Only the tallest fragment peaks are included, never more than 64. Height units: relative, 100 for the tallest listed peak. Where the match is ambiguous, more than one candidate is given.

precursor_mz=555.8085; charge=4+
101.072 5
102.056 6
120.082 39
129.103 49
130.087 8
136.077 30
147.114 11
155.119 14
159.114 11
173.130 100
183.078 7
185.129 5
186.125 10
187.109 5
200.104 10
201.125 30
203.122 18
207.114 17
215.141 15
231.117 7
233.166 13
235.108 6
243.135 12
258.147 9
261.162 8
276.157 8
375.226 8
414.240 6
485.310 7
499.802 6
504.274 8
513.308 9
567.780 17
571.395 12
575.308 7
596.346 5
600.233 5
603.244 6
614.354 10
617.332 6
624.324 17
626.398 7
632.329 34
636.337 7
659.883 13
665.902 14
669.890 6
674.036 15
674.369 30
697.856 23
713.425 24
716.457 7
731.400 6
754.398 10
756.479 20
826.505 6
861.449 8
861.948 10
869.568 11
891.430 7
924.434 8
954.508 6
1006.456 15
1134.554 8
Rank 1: SLLGKDVLFLKDC(cam)VGAEVEK
Match confidence: firm
Other possibilities: none
Formula: C99H166N24O31S
Share of listed intensity explained: 66%
Protein: Phosphoglycerate kinase 2 (PGK2, P07205)
Location: 87-106
Species: Homo sapiens
Observed mass: 2219.205 Da
Order not shown by the fragments: S1-L2
Fragment ions:
173.13  a2
129.10  y1-H2O
120.08  imm(F)
632.33  y6
674.37  y18+++ 13C
201.13  b2
713.43  b7
697.86  y12++
624.32  y11++
567.78  y10++
674.04  y18+++
1006.46  y9
233.17  internal LF-CO
147.11  y1
186.13  internal GK
861.95  y15++ 13C
754.40  y13++
614.35  b6
258.15  y2-H2O
276.16  y2
130.09  y1-NH3
261.16  internal LF
861.45  y15++
375.23  y3
504.27  y4
1134.55  y10
636.34  y17+++
891.43  y8
575.31  y5
102.06  imm(E)
414.24  internal LGKD
731.40  y7
826.51  b8
617.33  y16+++
596.35  b6-H2O

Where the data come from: Sample organism: Homo sapiens. The sample: extract: whole proteome; method: triplex SILAC (light/medium/heavy), basic reversed-phase fractionation, Q Exactive; silac mix: light DMSO, medium lenalidomide 1 uM, heavy lenalidomide 10 uM; fraction: 17. The proteins had been digested by trypsin. The fragments were produced by HCD.